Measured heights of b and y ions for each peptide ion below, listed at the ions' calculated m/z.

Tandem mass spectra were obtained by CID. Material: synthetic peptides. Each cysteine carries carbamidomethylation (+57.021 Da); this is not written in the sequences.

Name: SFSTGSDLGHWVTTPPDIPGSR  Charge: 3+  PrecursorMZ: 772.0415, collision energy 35
- [235.108, 0.011] "b2"
- [262.151, 0.002] "y2"
- [265.158, 0.002] "y5++"
- [319.172, 0.007] "y3"
- [322.140, 0.002] "b3"
- [371.198, 0.031] "y7++"
- [416.225, 0.113] "y4"
- [419.725, 0.939] "y8++"
- [423.187, 0.018] "b4"
- [470.248, 0.092] "y9++"
- [480.209, 0.009] "b5"
- [495.220, 0.003] "b10++"
- [520.772, 0.051] "y10++"
- [529.309, 0.090] "y5"
- [567.241, 0.003] "b6"
- [570.306, 0.012] "y11++"
- [588.259, 0.028] "b11++"
- [637.794, 0.112] "b12++"
- [644.336, 0.028] "y6"
- [663.346, 0.016] "y12++"
- [682.268, 0.032] "b7"
- [688.318, 0.118] "b13++"
- [738.841, 0.364] "b14++"
- [741.389, 0.292] "y7"
- [760.386, 1.000] "y14++"
- [787.368, 0.036] "b15++"
- [795.352, 0.017] "b8"
- [816.928, 0.015] "y15++"
- [838.442, 0.845] "y8"
- [852.373, 0.019] "b9"
- [874.442, 0.031] "y16++"
- [893.408, 0.031] "b17++"
- [917.958, 0.036] "y17++"
- [939.489, 0.104] "y9"
- [996.992, 0.055] "y19++"
- [998.476, 0.023] "b19++"
- [1026.987, 0.015] "b20++"
- [1040.508, 0.326] "y20++"
- [1040.537, 0.326] "y10"
- [1070.503, 0.015] "b21++"
- [1139.605, 0.013] "y11"
- [1175.512, 0.008] "b11"
- [1274.580, 0.071] "b12"
- [1325.685, 0.013] "y12"
- [1375.628, 0.034] "b13"
- [1476.675, 0.201] "b14"

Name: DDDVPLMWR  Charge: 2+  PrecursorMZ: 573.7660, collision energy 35
- [175.119, 0.049] "y1"
- [231.061, 0.018] "b2"
- [303.165, 0.005] "y4++"
- [346.088, 0.309] "b3"
- [351.691, 0.012] "y5++"
- [361.198, 0.067] "y2"
- [401.226, 0.014] "y6++"
- [445.157, 0.503] "b4"
- [492.239, 0.033] "y3"
- [516.253, 0.020] "y8++"
- [542.209, 0.085] "b5"
- [605.323, 0.015] "y4"
- [655.293, 0.019] "b6"
- [702.376, 1.000] "y5"
- [786.334, 0.048] "b7"
- [801.444, 0.034] "y6"
- [916.471, 0.043] "y7"
- [972.413, 0.039] "b8"
- [1031.498, 0.002] "y8"

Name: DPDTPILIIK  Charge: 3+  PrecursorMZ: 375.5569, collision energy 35
- [147.113, 0.169] "y1"
- [187.144, 0.163] "y3++"
- [213.087, 0.038] "b2"
- [260.197, 0.316] "y2"
- [300.228, 1.000] "y5++"
- [328.114, 0.026] "b3"
- [373.281, 0.001] "y3"
- [399.278, 0.020] "y7++"
- [456.792, 0.054] "y8++"
- [486.365, 0.016] "y4"
- [526.214, 0.009] "b5"
- [599.449, 0.156] "y5"
- [639.298, 0.127] "b6"
- [752.383, 0.008] "b7"
- [797.549, 0.001] "y7"
- [865.467, 0.001] "b8"
- [912.576, 0.001] "y8"

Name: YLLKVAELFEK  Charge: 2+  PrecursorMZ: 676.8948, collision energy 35
- [276.155, 0.049] "y2"
- [277.155, 0.269] "b2"
- [309.205, 0.004] "b5++"
- [333.179, 0.001] "y5++"
- [390.239, 0.095] "b3"
- [409.245, 0.002] "b7++"
- [418.232, 0.005] "y7++"
- [423.224, 0.103] "y3"
- [465.787, 0.006] "b8++"
- [482.279, 0.127] "y8++"
- [518.334, 0.082] "b4"
- [536.308, 0.242] "y4"
- [538.821, 0.478] "y9++"
- [539.321, 0.478] "b9++"
- [595.363, 0.137] "y10++"
- [617.402, 0.214] "b5"
- [665.350, 0.115] "y5"
- [688.439, 0.068] "b6"
- [736.388, 0.655] "y6"
- [817.482, 0.185] "b7"
- [835.456, 1.000] "y7"
- [930.566, 0.141] "b8"
- [963.551, 0.494] "y8"
- [1076.635, 0.370] "y9"
- [1077.634, 0.285] "b9"
- [1189.719, 0.017] "y10"
- [1206.677, 0.122] "b10"

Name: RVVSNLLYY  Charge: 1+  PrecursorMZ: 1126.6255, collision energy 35
- [345.145, 0.048] "y2"
- [355.245, 0.126] "b3"
- [442.277, 0.361] "b4"
- [458.229, 0.053] "y3"
- [556.320, 0.717] "b5"
- [571.313, 0.082] "y4"
- [669.404, 0.525] "b6"
- [685.356, 0.062] "y5"
- [772.388, 0.074] "y6"
- [782.488, 0.896] "b7"
- [871.456, 0.137] "y7"
- [945.552, 1.000] "b8"

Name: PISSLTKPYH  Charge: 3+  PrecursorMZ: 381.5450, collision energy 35
- [156.077, 0.147] "y1"
- [160.074, 0.001] "y2++"
- [208.600, 0.017] "y3++"
- [211.144, 0.070] "b2"
- [272.648, 0.024] "y4++"
- [298.176, 0.041] "b3"
- [319.140, 0.026] "y2"
- [323.171, 0.055] "y5++"
- [364.221, 0.120] "b7++"
- [385.208, 0.015] "b4"
- [412.747, 0.005] "b8++"
- [416.193, 0.226] "y3"
- [423.229, 0.078] "y7++"
- [466.745, 1.000] "y8++"
- [494.279, 0.040] "b9++"
- [498.292, 0.138] "b5"
- [523.287, 0.539] "y9++"
- [544.288, 0.068] "y4"
- [599.340, 0.029] "b6"
- [645.336, 0.069] "y5"
- [727.435, 0.009] "b7"
- [758.420, 0.015] "y6"
- [824.488, 0.001] "b8"
- [845.452, 0.015] "y7"
- [932.484, 0.002] "y8"

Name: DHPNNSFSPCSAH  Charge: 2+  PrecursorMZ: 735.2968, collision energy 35
- [227.114, 0.011] "y2"
- [253.093, 0.345] "b2"
- [314.146, 0.024] "y3"
- [329.634, 0.002] "y6++"
- [333.136, 0.003] "b6++"
- [350.146, 0.017] "b3"
- [403.169, 0.002] "y7++"
- [450.186, 0.003] "b8++"
- [464.189, 0.019] "b4"
- [474.177, 0.020] "y4"
- [571.229, 0.328] "y5"
- [578.232, 0.054] "b5"
- [609.254, 0.396] "y11++"
- [622.243, 0.020] "b11++"
- [657.762, 0.025] "b12++"
- [658.261, 0.221] "y6"
- [665.264, 0.061] "b6"
- [677.783, 0.333] "y12++"
- [805.330, 0.093] "y7"
- [812.332, 0.080] "b7"
- [892.362, 0.108] "y8"
- [899.364, 0.185] "b8"
- [996.417, 0.009] "b9"
- [1006.405, 0.088] "y9"
- [1120.448, 0.056] "y10"
- [1156.448, 0.028] "b10"
- [1217.500, 1.000] "y11"
- [1243.480, 0.022] "b11"
- [1314.517, 0.158] "b12"
- [1354.559, 0.001] "y12"

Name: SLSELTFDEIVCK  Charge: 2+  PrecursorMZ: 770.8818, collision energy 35
- [288.155, 0.025] "b3"
- [307.143, 0.242] "y2"
- [382.186, 0.014] "y6++"
- [406.212, 0.285] "y3"
- [417.198, 0.063] "b4"
- [455.721, 0.009] "y7++"
- [506.244, 0.002] "y8++"
- [519.296, 0.154] "y4"
- [530.282, 0.140] "b5"
- [562.786, 0.023] "y9++"
- [627.308, 0.014] "y10++"
- [631.330, 0.128] "b6"
- [648.339, 0.150] "y5"
- [670.824, 0.363] "y11++"
- [727.366, 0.012] "y12++"
- [763.365, 0.375] "y6"
- [778.398, 0.013] "b7"
- [893.425, 0.070] "b8"
- [910.434, 0.650] "y7"
- [1011.482, 1.000] "y8"
- [1022.468, 0.067] "b9"
- [1124.566, 0.294] "y9"
- [1135.552, 0.146] "b10"
- [1234.620, 0.122] "b11"
- [1253.608, 0.074] "y10"
- [1340.640, 0.177] "y11"
- [1394.651, 0.065] "b12"

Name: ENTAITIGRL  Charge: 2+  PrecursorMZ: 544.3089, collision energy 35
- [244.093, 0.066] "b2"
- [280.182, 0.006] "y5++"
- [288.203, 0.050] "y2"
- [345.140, 0.512] "b3"
- [345.224, 0.512] "y3"
- [372.242, 0.039] "y7++"
- [416.178, 0.061] "b4"
- [422.766, 0.026] "y8++"
- [458.309, 0.245] "y4"
- [478.762, 0.680] "b9++"
- [529.262, 0.154] "b5"
- [559.356, 1.000] "y5"
- [630.309, 0.051] "b6"
- [672.440, 0.268] "y6"
- [743.393, 0.155] "b7"
- [743.477, 0.155] "y7"
- [800.415, 0.012] "b8"
- [844.525, 0.099] "y8"
- [956.516, 0.074] "b9"
- [958.568, 0.005] "y9"

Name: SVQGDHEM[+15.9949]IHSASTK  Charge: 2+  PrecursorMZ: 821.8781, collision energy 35
- [248.160, 0.047] "y2"
- [315.166, 0.068] "b3"
- [335.193, 0.205] "y3"
- [372.188, 0.016] "b4"
- [372.206, 0.016] "y7++"
- [406.230, 0.220] "y4"
- [445.724, 0.004] "y8++"
- [487.215, 0.266] "b5"
- [493.262, 0.759] "y5"
- [510.245, 0.013] "y9++"
- [575.751, 0.185] "b10++"
- [578.774, 0.649] "y10++"
- [619.267, 0.126] "b11++"
- [624.274, 0.319] "b6"
- [630.321, 1.000] "y6"
- [636.288, 0.034] "y11++"
- [654.786, 0.368] "b12++"
- [664.799, 0.451] "y12++"
- [698.302, 0.642] "b13++"
- [728.828, 0.467] "y13++"
- [743.405, 0.374] "y7"
- [748.825, 0.349] "b14++"
- [753.316, 0.461] "b7"
- [778.362, 0.113] "y14++"
- [890.440, 0.365] "y8"
- [900.352, 0.182] "b8"
- [1013.436, 0.657] "b9"
- [1019.483, 0.469] "y9"
- [1150.495, 0.705] "b10"
- [1156.542, 0.982] "y10"
- [1237.527, 0.129] "b11"
- [1271.568, 0.088] "y11"
- [1308.564, 0.333] "b12"
- [1328.590, 0.320] "y12"
- [1395.596, 0.113] "b13"
- [1456.649, 0.009] "y13"
- [1496.643, 0.049] "b14"

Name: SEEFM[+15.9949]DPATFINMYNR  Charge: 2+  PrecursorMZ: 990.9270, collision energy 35
- [289.162, 0.011] "y2"
- [346.124, 0.007] "b3"
- [452.225, 0.208] "y3"
- [493.193, 0.091] "b4"
- [565.277, 0.041] "y9++"
- [583.266, 0.220] "y4"
- [640.228, 0.068] "b5"
- [671.316, 0.080] "y11++"
- [697.309, 0.791] "y5"
- [755.255, 0.373] "b6"
- [810.393, 0.374] "y6"
- [818.368, 0.281] "y13++"
- [882.890, 0.281] "y14++"
- [923.345, 0.174] "b8"
- [957.461, 0.617] "y7"
- [1024.393, 0.279] "b9"
- [1058.509, 0.332] "y8"
- [1129.546, 0.046] "y9"
- [1171.461, 0.166] "b10"
- [1226.599, 1.000] "y10"
- [1284.545, 0.376] "b11"
- [1341.626, 0.492] "y11"
- [1398.588, 0.120] "b12"
- [1488.661, 0.103] "y12"
- [1529.629, 0.244] "b13"
- [1635.729, 0.057] "y13"
- [1692.692, 0.123] "b14"
- [1806.735, 0.139] "b15"

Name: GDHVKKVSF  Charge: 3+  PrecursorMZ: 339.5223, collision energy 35
- [166.086, 0.399] "y1"
- [173.056, 0.186] "b2"
- [205.095, 0.019] "b4++"
- [240.644, 0.010] "y4++"
- [253.118, 0.088] "y2"
- [269.143, 0.049] "b5++"
- [304.692, 0.099] "y5++"
- [310.115, 0.159] "b3"
- [333.190, 0.114] "b6++"
- [352.187, 0.005] "y3"
- [354.226, 0.290] "y6++"
- [382.724, 0.195] "b7++"
- [409.183, 0.150] "b4"
- [422.756, 1.000] "y7++"
- [426.240, 0.824] "b8++"
- [480.269, 0.606] "y8++"
- [480.282, 0.606] "y4"
- [537.278, 0.017] "b5"
- [608.377, 0.039] "y5"
- [665.373, 0.022] "b6"
- [707.445, 0.009] "y6"
- [764.441, 0.001] "b7"